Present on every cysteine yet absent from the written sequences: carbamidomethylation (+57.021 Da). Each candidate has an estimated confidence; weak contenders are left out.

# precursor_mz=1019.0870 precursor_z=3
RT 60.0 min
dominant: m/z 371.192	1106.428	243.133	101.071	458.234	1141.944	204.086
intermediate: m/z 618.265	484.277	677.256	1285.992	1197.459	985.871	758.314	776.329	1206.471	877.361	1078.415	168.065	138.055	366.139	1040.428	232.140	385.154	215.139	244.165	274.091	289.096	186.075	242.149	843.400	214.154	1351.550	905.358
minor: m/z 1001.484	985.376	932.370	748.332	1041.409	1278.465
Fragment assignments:
b3 371.192
y19++ 1106.428
b2 243.133
Imm-Q 101.071
y4 458.234
y20++ 1141.944
y5 618.265
b4 484.277
y22++ 1285.992
y21-NH3++ 1197.459
y16++ isotope 985.871
y7 877.361
y8 1040.428
y2 232.140
a2 215.139
internal-CQ 289.096
internal-QL 242.149
b7 843.400
internal-QL-CO 214.154
y11 1351.550
y15++ 905.358
y16++ 985.376
Hits:
* LEQLCQAGGQCVDEDSSHYCVCPEGR selected as M+1 (confidence 0.90)
Molecular formula: C121H188N38O47S4 | Calculated monoisotopic mass: 3053.2372 Da | Intensity explained: 65% | Bond coverage: 13 of 25 | Source protein: Neurogenic locus notch homolog protein 3 (NOTCH3, Q9UM47) | Protein positions: 1051-1076 | Taxon: Homo sapiens | Measured neutral mass: 3054.239 Da (M+1 peak)

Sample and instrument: Species of origin: Homo sapiens. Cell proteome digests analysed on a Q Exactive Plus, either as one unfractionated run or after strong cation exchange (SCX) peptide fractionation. Sample details: method: strong cation exchange fractionation; extract: strong cation exchange peptide fraction; fraction: SCX fraction 3. Digestion protease: trypsin. Fragmentation by HCD.